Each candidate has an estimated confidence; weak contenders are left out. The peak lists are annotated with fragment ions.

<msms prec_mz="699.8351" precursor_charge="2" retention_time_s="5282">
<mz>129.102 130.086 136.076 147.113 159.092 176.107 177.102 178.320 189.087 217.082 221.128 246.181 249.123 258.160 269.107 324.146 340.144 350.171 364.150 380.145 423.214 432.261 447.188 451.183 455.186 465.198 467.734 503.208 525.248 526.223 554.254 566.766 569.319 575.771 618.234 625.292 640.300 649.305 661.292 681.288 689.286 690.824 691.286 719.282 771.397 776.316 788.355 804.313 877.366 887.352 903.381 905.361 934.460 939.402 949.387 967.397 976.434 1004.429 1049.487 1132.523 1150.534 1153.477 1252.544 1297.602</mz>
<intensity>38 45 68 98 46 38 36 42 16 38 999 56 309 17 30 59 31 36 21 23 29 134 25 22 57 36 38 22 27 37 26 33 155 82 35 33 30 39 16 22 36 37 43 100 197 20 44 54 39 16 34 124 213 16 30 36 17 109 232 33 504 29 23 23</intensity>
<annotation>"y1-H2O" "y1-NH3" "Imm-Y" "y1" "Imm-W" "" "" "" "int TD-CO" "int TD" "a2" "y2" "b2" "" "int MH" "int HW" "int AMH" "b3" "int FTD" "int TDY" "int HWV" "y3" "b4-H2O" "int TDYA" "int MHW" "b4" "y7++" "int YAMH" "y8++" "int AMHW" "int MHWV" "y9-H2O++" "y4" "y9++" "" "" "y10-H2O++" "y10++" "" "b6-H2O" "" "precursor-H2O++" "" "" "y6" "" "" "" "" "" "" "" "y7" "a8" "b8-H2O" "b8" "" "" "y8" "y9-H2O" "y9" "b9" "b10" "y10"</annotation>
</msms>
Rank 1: TFTDYAMHWVK (90%)
Theoretical neutral mass: 1397.6438 Da; Precursor error: +8.5 ppm; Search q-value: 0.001; Observed mass: 1397.656 Da; Order not shown by the fragments: A6-M7

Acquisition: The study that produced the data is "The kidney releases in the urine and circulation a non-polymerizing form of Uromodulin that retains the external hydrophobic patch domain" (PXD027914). The sample was sourced from Homo sapiens. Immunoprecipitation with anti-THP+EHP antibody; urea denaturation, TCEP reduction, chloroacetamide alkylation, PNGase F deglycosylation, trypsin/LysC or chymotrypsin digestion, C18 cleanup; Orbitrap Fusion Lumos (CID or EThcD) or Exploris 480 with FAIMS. Experimental condition: method: Orbitrap Fusion Lumos, trypsin digest, EThcD. Proteolysis was carried out with trypsin. The spectra were recorded with HCD fragmentation.